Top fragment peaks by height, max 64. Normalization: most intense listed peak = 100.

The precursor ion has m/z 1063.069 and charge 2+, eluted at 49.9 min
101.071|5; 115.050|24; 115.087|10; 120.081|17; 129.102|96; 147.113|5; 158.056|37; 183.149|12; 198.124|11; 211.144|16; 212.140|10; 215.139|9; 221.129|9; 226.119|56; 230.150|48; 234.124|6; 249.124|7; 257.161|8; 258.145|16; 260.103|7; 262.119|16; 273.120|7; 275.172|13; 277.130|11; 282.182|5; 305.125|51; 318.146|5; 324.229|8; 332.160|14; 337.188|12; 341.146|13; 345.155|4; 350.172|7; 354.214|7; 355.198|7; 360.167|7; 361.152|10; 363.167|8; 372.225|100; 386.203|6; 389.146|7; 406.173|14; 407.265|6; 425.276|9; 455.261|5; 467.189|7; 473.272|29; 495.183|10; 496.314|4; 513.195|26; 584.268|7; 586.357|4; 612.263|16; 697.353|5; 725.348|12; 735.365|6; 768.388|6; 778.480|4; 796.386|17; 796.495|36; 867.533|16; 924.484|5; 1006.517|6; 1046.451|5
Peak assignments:
| m/z | ion |
|---|---|
| 147.113 | y1 +K |
| 275.172 | y2 +Q |
| 372.225 | y3 +P |
| 473.272 | y4 +T |
| 586.357 | y5 +I |
| 796.495 | y7 +PL |
| 867.533 | y8 +A |
| 158.056 | b1 +[Carbamyl]-N |
| 305.125 | b2 +F |
| 406.173 | b3 +T |
| 1046.451 | b9 |
| 129.102 | y1-H2O |
| 257.161 | y2-H2O |
| 258.145 | y2-NH3 |
| 354.214 | y3-H2O |
| 355.198 | y3-NH3 |
| 455.261 | y4-H2O |
| 778.480 | y7-H2O |
| 389.146 | b3-NH3 |
| 277.130 | a2 |
| 282.182 | int(IAP) |
| 324.229 | int(PLI) |
| 341.146 | int(PQD) |
| 425.276 | int(PLIT) |
| 513.195 | int(PQDGD) |
| 612.263 | int(PQDGDV) |
| 101.071 | immonium Q |
| 120.081 | immonium F |
First choice: [Carbamyl]-NFTKPQDGDVIAPLITPQK (confidence 99%)
Monoisotopic mass: 2124.1215 Da; Cleavages seen: 11 of 18; From protein: Deoxynucleoside triphosphate triphosphohydrolase SAMHD1 (SAMHD1, Q9Y3Z3); Order not fixed by the main ion series: K4-D9, V10-I11, P13-L14

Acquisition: Sample: Homo sapiens. Sample details: clinical group: histologically normal; time: adult; material: monocytes; extract: basic reversed-phase peptide fractionation; method: basic reversed-phase fractionation, LTQ Orbitrap Velos; fraction: 22. Protein digestion was performed with trypsin. The method of fragmentation was HCD.